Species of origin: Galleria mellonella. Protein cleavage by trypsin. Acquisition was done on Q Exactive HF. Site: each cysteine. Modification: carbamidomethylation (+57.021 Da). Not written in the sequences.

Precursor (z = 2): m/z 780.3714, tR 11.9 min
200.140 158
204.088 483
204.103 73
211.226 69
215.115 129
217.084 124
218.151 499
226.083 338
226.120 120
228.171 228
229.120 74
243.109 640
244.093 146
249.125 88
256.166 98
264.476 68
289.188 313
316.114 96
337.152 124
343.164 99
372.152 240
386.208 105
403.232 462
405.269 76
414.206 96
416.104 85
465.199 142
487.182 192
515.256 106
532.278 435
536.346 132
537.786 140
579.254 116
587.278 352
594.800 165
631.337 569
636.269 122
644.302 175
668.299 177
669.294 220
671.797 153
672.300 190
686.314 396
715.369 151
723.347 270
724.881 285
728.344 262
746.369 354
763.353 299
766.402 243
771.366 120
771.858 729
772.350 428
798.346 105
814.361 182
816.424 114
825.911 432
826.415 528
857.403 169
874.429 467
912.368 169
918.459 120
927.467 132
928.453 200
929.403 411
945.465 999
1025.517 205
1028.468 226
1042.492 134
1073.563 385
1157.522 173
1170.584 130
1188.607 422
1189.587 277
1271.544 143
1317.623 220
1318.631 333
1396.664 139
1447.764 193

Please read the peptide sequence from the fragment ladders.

The precursor ion (m/z 780.3714, charge 2+) has a neutral mass of 1558.728 Da.

Reading from the C-terminal end, the y series starts at water plus a proton (19.018):
y2 218.151: +199.133 = tentatively A + K, order unknown
y3 289.188: +71.037 = A
y4 403.232: +114.044 = N
y5 532.278: +129.046 = E
y6 631.337: +99.059 = V
y7 746.369: +115.032 = D
y8 874.429: +128.060 = Q
y9 945.465: +71.036 = A
y10 1073.563: +128.098 = K
y11 1188.607: +115.044 = D
From the final y ion to the full peptide (MH+): 371.13 = unidentified residues

b fragments, read from the N-terminus, starting with one proton (1.007):
b 243.109: +242.102 = tentatively N + Q, order unknown
b 372.152: +129.043 = E
b 487.182: +115.030 = D
b 686.314: +199.132 = tentatively A + K, order unknown
b 814.361: +128.047 = Q
b 929.403: +115.042 = D
b 1028.468: +99.065 = V
b 1157.522: +129.054 = E

What the steps support is <gap 242.102>EDKAQDVENA<gap 199.133>; they leave the rest open.

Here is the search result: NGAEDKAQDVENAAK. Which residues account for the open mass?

The gap of 242.102 is NGA, calculated 242.102.
The gap of 199.133 is AK, calculated 199.132.
Its calculated mass is 1558.722 Da, and the precursor gives 1558.728.

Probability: 99%
Fragment annotation:
y2-H2O 200.14
a3 215.12
y2 218.15
b3-NH3 226.08
internal VE 229.12
b3 243.11
internal QD 244.09
y3 289.19
internal AED 316.11
internal QDV 343.16
b4 372.15
y4-NH3 386.21
y4 403.23
b9^2 465.20
b5 487.18
y5-NH3 515.26
y5 532.28
b11^2 579.25
y11^2 594.80
y6 631.34
b12^2 636.27
b7-H2O 668.30
b7-NH3 669.29
b13^2 671.80
b13^2 13C 672.30
b7 686.31
y14^2 723.35
y7-H2O 728.34
y7 746.37
p-H2O^2 771.37
p-NH3^2 771.86
b8 814.36
y8-NH3 857.40
y8 874.43
b9-NH3 912.37
y9-H2O 927.47
y9-NH3 928.45
b9 929.40
y9 945.47
b10 1028.47
y10 1073.56
b11 1157.52
y11-H2O 1170.58
y11 1188.61
b12 1271.54
y12 1317.62
y12 13C 1318.63